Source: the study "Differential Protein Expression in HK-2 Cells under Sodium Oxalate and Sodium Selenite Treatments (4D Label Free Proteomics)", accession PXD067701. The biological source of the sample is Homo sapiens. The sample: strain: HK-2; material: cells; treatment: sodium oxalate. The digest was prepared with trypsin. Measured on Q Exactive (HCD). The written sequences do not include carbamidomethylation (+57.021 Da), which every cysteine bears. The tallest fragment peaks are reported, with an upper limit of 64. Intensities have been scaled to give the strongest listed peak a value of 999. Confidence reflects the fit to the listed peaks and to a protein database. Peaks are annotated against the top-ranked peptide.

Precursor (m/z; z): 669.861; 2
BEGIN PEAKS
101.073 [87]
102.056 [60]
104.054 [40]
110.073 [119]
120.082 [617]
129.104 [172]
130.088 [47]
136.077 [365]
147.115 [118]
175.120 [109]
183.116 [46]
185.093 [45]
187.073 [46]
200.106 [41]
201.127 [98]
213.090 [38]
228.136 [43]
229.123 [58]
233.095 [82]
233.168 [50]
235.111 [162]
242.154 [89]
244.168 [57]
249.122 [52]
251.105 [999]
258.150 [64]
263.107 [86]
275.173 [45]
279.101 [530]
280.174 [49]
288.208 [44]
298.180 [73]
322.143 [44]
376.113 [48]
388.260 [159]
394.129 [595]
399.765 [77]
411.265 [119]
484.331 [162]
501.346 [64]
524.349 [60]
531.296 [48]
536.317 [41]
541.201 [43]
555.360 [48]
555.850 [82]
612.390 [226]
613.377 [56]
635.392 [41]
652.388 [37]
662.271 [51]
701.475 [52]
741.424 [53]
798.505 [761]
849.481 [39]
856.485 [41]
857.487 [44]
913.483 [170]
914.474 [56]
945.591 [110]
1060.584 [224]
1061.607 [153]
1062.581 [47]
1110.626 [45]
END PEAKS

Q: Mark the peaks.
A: y1 = 147.12, y2 = 275.17, y3 = 388.26, y4 = 501.35, y6 = 701.48, y7^2+ = 399.77, y8 = 945.59, b2 = 279.10, b3 = 394.13, b4 = 541.20, y1-H2O = 129.10, y1-NH3 = 130.09, y2-NH3 = 258.15, b3-H2O = 376.11, a2 = 251.11, SL-H2O internal = 183.12, PS internal = 185.09, SL internal = 201.13, DF-CO internal = 235.11, LQ internal = 242.15, DF internal = 263.11, PSL internal = 298.18, PSLI internal = 411.27, PSLIL internal = 524.35, imm(Q) = 101.07, imm(F) = 120.08, imm(Y) = 136.08

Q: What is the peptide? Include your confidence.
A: DYDFPSLILQK - confident, 99%